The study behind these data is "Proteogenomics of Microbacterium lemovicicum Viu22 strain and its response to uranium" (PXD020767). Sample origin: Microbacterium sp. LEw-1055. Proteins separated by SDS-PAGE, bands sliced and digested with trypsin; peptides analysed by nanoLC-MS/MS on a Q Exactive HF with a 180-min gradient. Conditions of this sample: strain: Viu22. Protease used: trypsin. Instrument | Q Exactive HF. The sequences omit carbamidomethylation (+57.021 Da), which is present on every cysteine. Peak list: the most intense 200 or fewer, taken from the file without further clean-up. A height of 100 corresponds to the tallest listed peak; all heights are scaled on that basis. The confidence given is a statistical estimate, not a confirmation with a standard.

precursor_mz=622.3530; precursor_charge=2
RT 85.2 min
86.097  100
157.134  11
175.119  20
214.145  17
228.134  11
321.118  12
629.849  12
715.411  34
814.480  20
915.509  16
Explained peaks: [(175.119, "y1+ +R"), (715.411, "y6+"), (814.480, "y7+ +V"), (228.134, "b3+ +GGL"), (86.097, "immonium L/I")]
Best hit: GGLTTVIQAVER
Confidence: highly likely
PTMs: none; Elemental formula: C53H94N16O18; Calculated mass: 1242.6932 Da; Share of listed intensity explained: 73%; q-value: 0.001; Stretches of unproven order: G1-L3, I7-E11